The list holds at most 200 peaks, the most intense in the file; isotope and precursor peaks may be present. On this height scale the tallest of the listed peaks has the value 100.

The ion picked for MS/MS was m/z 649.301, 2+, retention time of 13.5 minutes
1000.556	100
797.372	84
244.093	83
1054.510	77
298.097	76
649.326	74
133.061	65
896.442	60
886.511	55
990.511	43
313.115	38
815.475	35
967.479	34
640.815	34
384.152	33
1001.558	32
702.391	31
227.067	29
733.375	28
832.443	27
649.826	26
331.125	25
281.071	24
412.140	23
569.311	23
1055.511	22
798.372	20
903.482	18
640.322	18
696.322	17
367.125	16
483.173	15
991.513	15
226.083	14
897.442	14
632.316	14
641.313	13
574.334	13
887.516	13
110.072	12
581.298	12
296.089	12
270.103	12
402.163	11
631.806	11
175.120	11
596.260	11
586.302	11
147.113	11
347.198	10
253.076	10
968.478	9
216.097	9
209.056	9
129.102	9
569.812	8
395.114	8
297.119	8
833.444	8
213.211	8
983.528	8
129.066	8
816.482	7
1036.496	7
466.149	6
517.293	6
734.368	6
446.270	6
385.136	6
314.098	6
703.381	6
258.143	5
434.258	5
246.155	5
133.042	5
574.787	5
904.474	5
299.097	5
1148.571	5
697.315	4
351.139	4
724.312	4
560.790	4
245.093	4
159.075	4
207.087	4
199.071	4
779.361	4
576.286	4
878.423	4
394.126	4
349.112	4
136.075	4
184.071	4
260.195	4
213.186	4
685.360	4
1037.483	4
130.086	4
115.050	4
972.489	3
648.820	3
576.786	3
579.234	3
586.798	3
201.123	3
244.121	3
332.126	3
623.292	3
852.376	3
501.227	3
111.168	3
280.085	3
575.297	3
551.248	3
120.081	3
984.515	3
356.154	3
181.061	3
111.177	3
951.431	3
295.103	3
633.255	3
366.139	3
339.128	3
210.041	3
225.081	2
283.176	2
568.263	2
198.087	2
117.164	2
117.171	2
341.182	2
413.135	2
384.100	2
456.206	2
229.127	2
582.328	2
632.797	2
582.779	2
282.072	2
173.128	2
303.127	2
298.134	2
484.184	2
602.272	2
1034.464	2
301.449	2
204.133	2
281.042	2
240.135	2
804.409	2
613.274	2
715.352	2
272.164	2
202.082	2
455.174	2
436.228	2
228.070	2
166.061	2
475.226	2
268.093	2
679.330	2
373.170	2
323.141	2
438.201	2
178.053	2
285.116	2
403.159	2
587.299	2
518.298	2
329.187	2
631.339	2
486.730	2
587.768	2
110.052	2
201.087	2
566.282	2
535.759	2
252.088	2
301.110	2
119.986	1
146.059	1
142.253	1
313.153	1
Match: DQSAVTDM[Oxidation]SSLK - very high
Monoisotopic mass: 1296.5867 Da
Matched intensity: 41%
Taxon: Danio rerio
Observed mass: 1296.587 Da
Order taken from the database: D1-Q2
Peak annotations: y1-H2O 129.102; y1-NH3 130.086; y1 147.113; a2 216.097; b2-H2O 226.083; b2-NH3 227.067; b2-NH3 13C 228.070; internal SAV-H2O 240.135; b2 244.093; internal SAV 258.143; y2 260.195; a3 303.127; b3-H2O 313.115; b3-NH3 314.098; b3 331.125; b3 13C 332.126; b4-H2O 384.152; b4-NH3 385.136; b4 402.163; y4 434.258; b5 501.227; y5 581.298; y11-H2O 2+ 582.779; y6 696.322; y7-CH4SO 733.375; y7-H2O 779.361; y7 797.372; y7 13C 798.372; y8-CH4SO 832.443; y8-CH4SO 13C 833.444; y8-H2O 878.423; y8 896.442; y8 13C 897.442; y9-CH4SO 903.482; y9 967.479; y9 13C 968.478; y10-CH4SO 990.511; y10-CH4SO 13C 991.513; y10-H2O 1036.496; y10-NH3 1037.483; y10 1054.510; y10 13C 1055.511

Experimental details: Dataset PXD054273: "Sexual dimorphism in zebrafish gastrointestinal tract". Sample organism: Danio rerio. Experimental condition: material: gastrointestinal tract. Enzymatic digestion was performed using trypsin. Note that the data were acquired on Q Exactive HF with HCD fragmentation.